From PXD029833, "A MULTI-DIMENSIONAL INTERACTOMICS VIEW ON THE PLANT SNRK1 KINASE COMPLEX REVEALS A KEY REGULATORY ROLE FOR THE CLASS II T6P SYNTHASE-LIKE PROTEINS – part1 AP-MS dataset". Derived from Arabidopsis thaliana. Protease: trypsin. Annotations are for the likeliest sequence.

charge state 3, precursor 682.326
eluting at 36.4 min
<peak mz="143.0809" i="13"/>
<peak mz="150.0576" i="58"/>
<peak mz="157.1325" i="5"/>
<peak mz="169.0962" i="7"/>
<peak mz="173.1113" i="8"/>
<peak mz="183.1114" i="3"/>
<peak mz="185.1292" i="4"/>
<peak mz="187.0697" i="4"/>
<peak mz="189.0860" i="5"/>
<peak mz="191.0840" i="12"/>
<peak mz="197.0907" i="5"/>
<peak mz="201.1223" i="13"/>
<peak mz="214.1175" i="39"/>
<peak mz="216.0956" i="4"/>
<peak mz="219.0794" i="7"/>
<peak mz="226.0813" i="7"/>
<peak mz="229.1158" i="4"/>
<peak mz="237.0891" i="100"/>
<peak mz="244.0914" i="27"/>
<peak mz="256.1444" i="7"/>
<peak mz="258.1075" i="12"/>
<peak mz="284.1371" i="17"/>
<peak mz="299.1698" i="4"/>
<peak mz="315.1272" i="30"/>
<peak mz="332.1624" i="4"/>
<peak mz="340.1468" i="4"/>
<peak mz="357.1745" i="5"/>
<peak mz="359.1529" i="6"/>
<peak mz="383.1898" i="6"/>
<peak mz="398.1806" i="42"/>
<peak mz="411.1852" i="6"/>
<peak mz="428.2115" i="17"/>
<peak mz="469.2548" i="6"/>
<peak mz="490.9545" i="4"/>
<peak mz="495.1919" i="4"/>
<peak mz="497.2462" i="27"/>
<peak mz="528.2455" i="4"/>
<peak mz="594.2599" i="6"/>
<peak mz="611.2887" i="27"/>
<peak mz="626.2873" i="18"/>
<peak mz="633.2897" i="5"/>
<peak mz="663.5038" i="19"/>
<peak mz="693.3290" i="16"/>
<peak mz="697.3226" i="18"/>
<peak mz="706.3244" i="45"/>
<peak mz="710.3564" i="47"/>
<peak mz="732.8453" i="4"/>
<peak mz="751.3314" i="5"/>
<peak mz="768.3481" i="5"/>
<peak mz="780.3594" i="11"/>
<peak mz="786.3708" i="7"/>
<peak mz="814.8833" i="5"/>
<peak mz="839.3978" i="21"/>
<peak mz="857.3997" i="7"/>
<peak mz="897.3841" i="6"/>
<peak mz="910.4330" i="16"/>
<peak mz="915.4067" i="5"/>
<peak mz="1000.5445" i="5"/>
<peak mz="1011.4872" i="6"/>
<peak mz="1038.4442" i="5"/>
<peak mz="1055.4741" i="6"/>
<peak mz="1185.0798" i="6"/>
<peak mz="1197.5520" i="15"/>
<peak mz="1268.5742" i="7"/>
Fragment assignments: y2 237.0891; y1 150.0576; b6 710.3564; internal NPW 398.1806; b2 214.1175; internal NEA 315.1272; b5 611.2887; b4 497.2462; internal NE 244.0914; b7 839.3978; internal PWNVE 626.2873; internal PWNVEA 697.3226; internal EALN 428.2115; internal PW 284.1371; b6-17 693.3290; b8 910.4330; b11 1197.5520; internal LS 201.1223; internal GEA 258.1075; internal NE-18 226.0813; internal PW-28 256.1444; y2-18 219.0794; b12 1268.5742; b5-17 594.2599; internal EATG 359.1529; b9 1011.4872; a4 469.2548; b2-17 197.0907; internal LNE 357.1745; internal GE 187.0697; internal ALN 299.1698; internal NE-28 216.0956; internal VE 229.1158; y3-18 332.1624; internal LS-18 183.1114
What it could be:
#1 VNPWNVEATGEALNEALSM, 99%
Formula: C88H137N23O31S; Calculated mass: 2043.9572 Da; Bond coverage: 11 of 18; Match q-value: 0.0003; Protein's organism: Arabidopsis thaliana; Specificity: one end was not made by the enzyme; Order not shown by the fragments: V1-N2, P3-W4, G10-E11, L13-L17